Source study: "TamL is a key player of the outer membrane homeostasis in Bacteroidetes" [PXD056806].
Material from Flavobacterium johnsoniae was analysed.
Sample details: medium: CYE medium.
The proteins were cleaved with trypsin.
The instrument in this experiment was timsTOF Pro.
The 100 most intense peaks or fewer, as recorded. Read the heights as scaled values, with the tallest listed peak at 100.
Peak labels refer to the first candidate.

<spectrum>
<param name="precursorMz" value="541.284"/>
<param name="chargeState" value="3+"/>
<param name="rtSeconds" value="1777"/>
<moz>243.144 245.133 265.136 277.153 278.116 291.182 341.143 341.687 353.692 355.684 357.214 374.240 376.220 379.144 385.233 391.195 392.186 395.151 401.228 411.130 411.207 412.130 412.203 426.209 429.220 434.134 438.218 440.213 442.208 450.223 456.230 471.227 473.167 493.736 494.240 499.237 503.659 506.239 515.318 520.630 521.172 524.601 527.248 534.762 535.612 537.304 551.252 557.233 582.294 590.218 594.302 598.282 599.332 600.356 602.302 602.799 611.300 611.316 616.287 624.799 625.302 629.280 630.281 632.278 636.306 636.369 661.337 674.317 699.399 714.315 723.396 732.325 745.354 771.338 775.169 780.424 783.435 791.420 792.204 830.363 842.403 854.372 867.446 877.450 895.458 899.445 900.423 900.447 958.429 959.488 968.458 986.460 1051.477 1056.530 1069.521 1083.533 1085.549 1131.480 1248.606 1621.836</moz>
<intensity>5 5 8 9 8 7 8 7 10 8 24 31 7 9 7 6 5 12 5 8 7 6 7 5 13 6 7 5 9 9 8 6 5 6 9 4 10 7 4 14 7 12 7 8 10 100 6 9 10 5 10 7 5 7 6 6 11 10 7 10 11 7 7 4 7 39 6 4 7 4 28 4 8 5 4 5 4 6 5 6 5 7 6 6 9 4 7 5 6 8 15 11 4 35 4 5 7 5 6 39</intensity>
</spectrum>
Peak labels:
mz,ion
374.240,y3
537.304,y4
636.369,y5
723.396,y6
780.424,y7
895.458,y8
429.220,b3
599.332,b5
842.403,b7
899.445,b8
450.223,b8++
986.460,b9
493.736,b9++
1085.549,b10
1248.606,b11
624.799,b11++
243.144,y2-H2O
357.214,y3-NH3
353.692,y6-NH3++
877.450,y8-H2O
411.207,b3-H2O
412.203,b3-NH3
582.294,b5-NH3
355.684,b6-NH3++
968.458,b9-H2O
534.762,b10-NH3++
616.287,b11-NH3++
401.228,a3
535.612,p-NH3+++
1621.836,p
277.153,int(YL)
376.220,int(VYL)
391.195,int(YLN)
625.302,b11++ iso1
Best candidate: KYHLGQDGSVYLNK
Probability correct: 99%
Elemental formula: C73H112N20O22
Explained intensity: 50%
Order not fixed by the main ion series: K1-H3, L4-G5, L12-K14